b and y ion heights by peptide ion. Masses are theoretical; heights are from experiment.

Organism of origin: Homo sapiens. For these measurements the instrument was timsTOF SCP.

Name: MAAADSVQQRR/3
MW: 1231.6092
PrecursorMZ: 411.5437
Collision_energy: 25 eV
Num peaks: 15
274.122 274 b3
294.172 135 y4^2+
331.220 199 y2
387.222 278 y6^2+
444.736 286 y7^2+
459.279 168 y3
460.186 150 b5
480.254 327 y8^2+
515.773 999 y9^2+
551.292 706 y10^2+
587.337 123 y4
686.406 158 y5
773.438 90 y6
888.465 128 y7
959.502 66 y8

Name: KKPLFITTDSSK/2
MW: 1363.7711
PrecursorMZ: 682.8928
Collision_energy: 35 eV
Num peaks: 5
354.250 612 b3
537.251 754 y5
638.299 968 y6
751.383 999 y7
1108.589 530 y10

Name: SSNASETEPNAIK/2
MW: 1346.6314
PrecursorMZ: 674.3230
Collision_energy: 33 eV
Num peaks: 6
289.114 999 b3
360.151 795 b4
542.330 650 y5
901.463 766 y8
988.495 97 y9
1059.532 107 y10

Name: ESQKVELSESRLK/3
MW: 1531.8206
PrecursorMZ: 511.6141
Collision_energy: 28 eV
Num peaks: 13
360.206 947 y6^2+
416.748 851 y7^2+
503.330 851 y4
572.304 999 b5
594.851 860 y10^2+
632.373 799 y5
658.880 739 y11^2+
701.346 521 b6
702.396 669 y12^2+
719.405 608 y6
814.430 452 b7
832.489 591 y7
961.531 756 y8

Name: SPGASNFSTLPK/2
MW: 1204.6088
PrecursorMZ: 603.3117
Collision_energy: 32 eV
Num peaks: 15
242.114 991 b3
244.166 932 y2
313.151 588 b4
357.250 764 y3
400.183 999 b5
514.226 571 b6
545.329 487 y5
692.398 747 y6
748.326 437 b8
806.441 655 y7
893.473 604 y8
962.458 680 b10
964.510 294 y9
1021.531 747 y10
1059.510 655 b11

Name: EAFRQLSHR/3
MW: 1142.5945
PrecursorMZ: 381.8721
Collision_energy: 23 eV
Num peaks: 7
312.178 877 y2
348.155 594 b3
399.210 999 y3
472.265 877 y7^2+
507.783 952 y8^2+
512.294 659 y4
640.353 462 y5

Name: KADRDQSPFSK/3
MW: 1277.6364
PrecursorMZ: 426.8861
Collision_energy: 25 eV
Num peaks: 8
234.145 391 y2
357.680 497 b6^2+
449.723 513 b8^2+
478.266 122 y4
482.746 560 y8^2+
540.259 766 y9^2+
565.298 402 y5
575.778 999 y10^2+

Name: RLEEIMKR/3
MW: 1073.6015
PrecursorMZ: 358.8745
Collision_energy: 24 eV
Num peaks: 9
270.192 306 b2
274.173 625 y4^2+
303.214 342 y2
399.235 477 b3
434.254 999 y3
528.278 625 b4
547.338 203 y4
641.362 450 b5
676.381 301 y5

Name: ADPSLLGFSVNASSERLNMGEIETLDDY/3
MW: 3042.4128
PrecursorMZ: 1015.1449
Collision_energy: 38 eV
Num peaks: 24
297.108 475 y2
412.135 692 y3
484.240 629 b5
525.219 391 y4
597.324 580 b6
626.267 831 y5
654.346 238 b7
755.309 566 y6
801.414 999 b8
868.393 440 y7
888.446 552 b9
929.968 412 b18^2+
971.939 719 y17^2+
987.515 321 b10
995.489 699 b19^2+
1054.458 328 y9
1078.494 412 y19^2+
1088.521 719 b21^2+
1101.557 363 b11
1145.063 307 b22^2+
1172.595 63 b12
1209.584 489 b23^2+
1260.108 740 b24^2+
1316.650 335 b25^2+

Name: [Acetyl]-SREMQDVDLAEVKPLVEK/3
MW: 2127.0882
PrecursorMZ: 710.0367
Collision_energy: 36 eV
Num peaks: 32
276.155 362 y2
357.231 372 y6^2+
375.224 553 y3
395.163 495 b6^2+
406.766 573 y7^2+
415.194 113 b3
444.698 553 b7^2+
471.287 485 y8^2+
488.308 88 y4
502.211 407 b8^2+
506.806 362 y9^2+
546.234 842 b4
558.753 362 b9^2+
563.348 999 y10^2+
585.361 504 y5
674.293 661 b5
713.456 382 y6
789.320 788 b6
812.524 749 y7
857.458 421 y15^2+
877.443 407 b15^2+
888.388 147 b7
926.977 436 b16^2+
941.567 857 y8
991.499 377 b17^2+
1003.415 578 b8
1012.604 568 y9
1116.499 338 b9
1125.688 255 y10
1187.536 274 b10
1240.715 362 y11
1415.647 49 b12

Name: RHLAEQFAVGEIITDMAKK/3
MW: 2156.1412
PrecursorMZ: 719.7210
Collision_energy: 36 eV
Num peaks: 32
346.245 433 y3
368.198 639 b6^2+
403.726 463 y7^2+
407.251 724 b3
441.733 536 b7^2+
460.268 429 y8^2+
477.251 999 b8^2+
477.285 399 y4
478.288 244 b4
526.785 394 b9^2+
553.300 570 y10^2+
555.296 317 b10^2+
592.312 377 y5
602.834 437 y11^2+
607.331 321 b5
619.817 695 b11^2+
638.352 356 y12^2+
676.359 287 b12^2+
693.360 463 y6
711.887 429 y13^2+
735.390 150 b6
806.444 403 y7
882.458 244 b7
919.528 266 y8
953.495 382 b8
1048.571 90 y9
1052.564 287 b9
1105.592 257 y10
1109.585 99 b10
1238.628 283 b11
1275.698 120 y12
1464.796 180 b13

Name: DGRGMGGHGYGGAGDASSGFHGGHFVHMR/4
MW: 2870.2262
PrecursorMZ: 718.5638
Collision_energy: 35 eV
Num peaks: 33
329.157 512 b3
384.664 674 b8^2+
413.175 999 b9^2+
443.218 481 y3
494.706 548 b10^2+
523.217 470 b11^2+
539.262 427 y9^2+
542.287 385 y4
551.728 518 b12^2+
587.246 813 b13^2+
612.796 620 y10^2+
631.262 295 b7
641.307 578 y11^2+
673.271 512 b15^2+
684.823 566 y12^2+
689.355 433 y5
708.789 481 b16^2+
728.339 680 y13^2+
763.857 584 y14^2+
768.321 421 b8
795.821 806 b18^2+
821.371 837 y15^2+
824.332 518 b19^2+
825.342 475 b9
826.414 638 y6
849.881 746 y16^2+
883.436 963 y7
885.400 409 y17^2+
913.911 536 y18^2+
940.457 307 y8
942.421 668 y19^2+
1052.464 819 y21^2+
1077.516 349 y9